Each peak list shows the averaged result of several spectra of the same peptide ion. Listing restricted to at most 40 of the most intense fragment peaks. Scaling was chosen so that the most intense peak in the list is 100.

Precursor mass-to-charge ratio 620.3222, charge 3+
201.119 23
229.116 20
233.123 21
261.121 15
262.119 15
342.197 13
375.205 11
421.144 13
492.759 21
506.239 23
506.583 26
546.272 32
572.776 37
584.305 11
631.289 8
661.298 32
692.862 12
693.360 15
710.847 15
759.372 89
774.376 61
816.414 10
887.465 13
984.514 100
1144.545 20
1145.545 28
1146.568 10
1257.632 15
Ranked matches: {"DLLPYLC[Carbamidomethyl]PILDYHAR": "99%"}
Mods: carbamidomethylation on C7
Formula: C86H131N21O23S
Calculated monoisotopic mass: 1857.9447 Da
Explained intensity: 85%
Bonds covered: 10 of 14
Ion assignments:
201.119 23 a2+
229.116 20 b2+
233.123 21 int(PY-CO)
261.121 15 int(PY)
262.119 15 ?
342.197 13 b3+
375.205 11 ?
421.144 13 ?
492.759 21 y8++
506.239 23 ?
506.583 26 y12+++
546.272 32 y4+
572.776 37 y9++
584.305 11 b5-H2O+
631.289 8 int(PYLC[Carbamidomethyl]P)
661.298 32 y5+
692.862 12 ?
693.360 15 ?
710.847 15 y11++
759.372 89 y12++
774.376 61 y6+
816.414 10 ?
887.465 13 y7+
984.514 100 y8+
1144.545 20 y9+
1145.545 28 y9+ isotope
1146.568 10 ?
1257.632 15 y10+

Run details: The material is from Zea mays. The peptide ions were fragmented by CID.